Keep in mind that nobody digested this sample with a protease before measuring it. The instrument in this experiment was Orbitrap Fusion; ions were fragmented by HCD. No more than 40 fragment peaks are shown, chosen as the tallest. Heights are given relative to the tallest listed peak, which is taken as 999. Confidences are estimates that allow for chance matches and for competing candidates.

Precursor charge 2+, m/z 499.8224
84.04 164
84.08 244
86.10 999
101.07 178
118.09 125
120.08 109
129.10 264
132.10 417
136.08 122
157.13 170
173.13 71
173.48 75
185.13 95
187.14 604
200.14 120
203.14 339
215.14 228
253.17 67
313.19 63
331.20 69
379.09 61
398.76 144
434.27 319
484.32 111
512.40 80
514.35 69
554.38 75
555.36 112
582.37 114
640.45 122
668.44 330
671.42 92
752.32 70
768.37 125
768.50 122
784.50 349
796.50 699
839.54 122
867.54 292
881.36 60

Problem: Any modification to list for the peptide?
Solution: No modifications to list.

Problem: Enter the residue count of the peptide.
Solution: Its length is 9 residues.

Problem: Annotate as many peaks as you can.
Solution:
y1	132.10
y2	203.14
y3	331.20
y6	671.42
y7	784.50
b2	215.14
b4	484.32
b5	555.36
b6	668.44
b7	796.50
b7++	398.76
b8	867.54
b8++	434.27
y2-H2O	185.13
y3-H2O	313.19
a2	187.14
a6	640.45
a7	768.50
a8	839.54
Imm-Q-NH3	84.04
Imm-L/I	86.10
Imm-Q	101.07

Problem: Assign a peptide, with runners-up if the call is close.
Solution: TLLRALQAL 0.99

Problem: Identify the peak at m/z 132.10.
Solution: Ion: y1. m/z: 132.10. Corresponds to the last residue (L), charge 1+.

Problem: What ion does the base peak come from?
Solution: m/z 86.10 is labelled Imm-L/I, which refers to the immonium ion of leucine or isoleucine.